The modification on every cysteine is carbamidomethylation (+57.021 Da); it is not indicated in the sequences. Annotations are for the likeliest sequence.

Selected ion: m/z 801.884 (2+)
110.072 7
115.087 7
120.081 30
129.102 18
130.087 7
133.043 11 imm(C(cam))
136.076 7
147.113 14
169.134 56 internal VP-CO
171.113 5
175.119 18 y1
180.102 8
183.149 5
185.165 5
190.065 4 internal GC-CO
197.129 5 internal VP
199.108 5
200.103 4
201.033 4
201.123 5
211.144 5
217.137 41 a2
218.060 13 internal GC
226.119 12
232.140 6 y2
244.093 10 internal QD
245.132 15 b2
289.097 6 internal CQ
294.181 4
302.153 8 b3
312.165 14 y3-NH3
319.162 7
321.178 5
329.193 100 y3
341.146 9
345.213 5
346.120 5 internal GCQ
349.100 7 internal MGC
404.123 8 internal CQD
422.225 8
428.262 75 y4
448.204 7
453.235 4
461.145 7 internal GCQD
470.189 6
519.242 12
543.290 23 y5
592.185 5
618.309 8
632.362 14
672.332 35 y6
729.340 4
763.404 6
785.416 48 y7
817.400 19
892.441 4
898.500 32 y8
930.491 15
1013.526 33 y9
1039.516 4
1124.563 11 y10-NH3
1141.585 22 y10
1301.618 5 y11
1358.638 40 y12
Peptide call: LMGCQDLLEDVPGR, 99%
Elemental formula: C66H111N19O23S2
Monoisotopic mass: 1601.7542 Da
Bond coverage: 12 of 13
Residues whose order the peaks leave open: L1-M2

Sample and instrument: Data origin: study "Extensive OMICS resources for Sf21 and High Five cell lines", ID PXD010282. Organisms in this study: Spodoptera frugiperda and Trichoplusia ni. Sample details: strain: Sf21; material: cells; extract: tryptic peptides, high pH reversed-phase prefractionated; method: MaxQuant Andromeda peak list, HCD FTMS. Protease for the digest: trypsin. Fragment m/z values are singly charged equivalents where a charge could be assigned, and as recorded otherwise.